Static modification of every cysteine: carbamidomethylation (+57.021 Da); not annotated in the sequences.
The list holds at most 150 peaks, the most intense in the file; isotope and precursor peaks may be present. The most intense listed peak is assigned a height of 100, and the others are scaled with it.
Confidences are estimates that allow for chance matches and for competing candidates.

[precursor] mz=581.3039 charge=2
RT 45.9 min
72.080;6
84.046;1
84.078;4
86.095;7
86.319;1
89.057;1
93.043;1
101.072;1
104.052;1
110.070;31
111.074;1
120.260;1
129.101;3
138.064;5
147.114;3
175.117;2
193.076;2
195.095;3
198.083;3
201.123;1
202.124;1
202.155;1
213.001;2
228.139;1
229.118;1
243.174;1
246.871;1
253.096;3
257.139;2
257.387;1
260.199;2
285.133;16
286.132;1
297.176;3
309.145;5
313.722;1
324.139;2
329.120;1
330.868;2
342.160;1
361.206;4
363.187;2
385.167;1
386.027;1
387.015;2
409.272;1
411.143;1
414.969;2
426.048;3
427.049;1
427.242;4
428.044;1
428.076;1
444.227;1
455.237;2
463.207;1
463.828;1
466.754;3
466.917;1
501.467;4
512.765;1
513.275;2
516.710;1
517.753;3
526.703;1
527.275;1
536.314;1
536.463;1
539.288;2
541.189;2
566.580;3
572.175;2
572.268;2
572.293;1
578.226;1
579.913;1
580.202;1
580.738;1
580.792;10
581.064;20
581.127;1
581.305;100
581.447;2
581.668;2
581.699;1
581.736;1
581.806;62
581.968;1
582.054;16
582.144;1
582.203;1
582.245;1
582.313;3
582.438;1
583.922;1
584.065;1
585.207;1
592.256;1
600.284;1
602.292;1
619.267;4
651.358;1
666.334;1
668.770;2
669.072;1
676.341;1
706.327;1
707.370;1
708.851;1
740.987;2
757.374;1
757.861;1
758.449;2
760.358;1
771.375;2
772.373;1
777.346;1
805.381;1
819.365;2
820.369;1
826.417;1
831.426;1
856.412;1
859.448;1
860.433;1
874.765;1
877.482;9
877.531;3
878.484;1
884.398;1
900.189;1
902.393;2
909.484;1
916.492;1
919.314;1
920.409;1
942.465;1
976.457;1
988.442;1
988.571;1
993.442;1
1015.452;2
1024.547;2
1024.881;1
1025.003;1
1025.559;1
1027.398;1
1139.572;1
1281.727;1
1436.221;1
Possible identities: {"HFGLTQSMLK": 0.90}
Monoisotopic mass: 1160.6012 Da | Mass error: -6.9 ppm | Intensity explained: 42% | Bonds covered: 7 of 9 | Observed mass: 1160.593 Da | Order not fixed by the main ion series: T5-S7
Identified fragments: 581.305 parent^2, 110.070 immonium H, 285.133 b2, 877.482 y8, 86.095 immonium L/I, 427.242 a4, 129.101 y1-H2O, 147.114 y1, 324.139 b3-H2O, 1024.547 y9, 771.375 b7, 455.237 b4, 260.199 y2, 257.139 a2, 104.052 immonium M, 243.174 y2-NH3, 101.072 immonium Q, 572.293 parent-H2O^2, 342.160 b3, 878.484 y8 M+1, 707.370 y6, 884.398 b8-H2O, 111.074 immonium H M+1, 1025.559 y9 M+1, 666.334 b6-H2O, 772.373 b7 M+1

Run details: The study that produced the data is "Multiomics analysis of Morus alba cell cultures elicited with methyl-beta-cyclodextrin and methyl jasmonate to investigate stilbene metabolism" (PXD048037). The sample was obtained from Morus alba. Proteolytic enzyme: trypsin. The instrument in this experiment was 6550 iFunnel Q-TOF LC/MS; ions were fragmented by CID.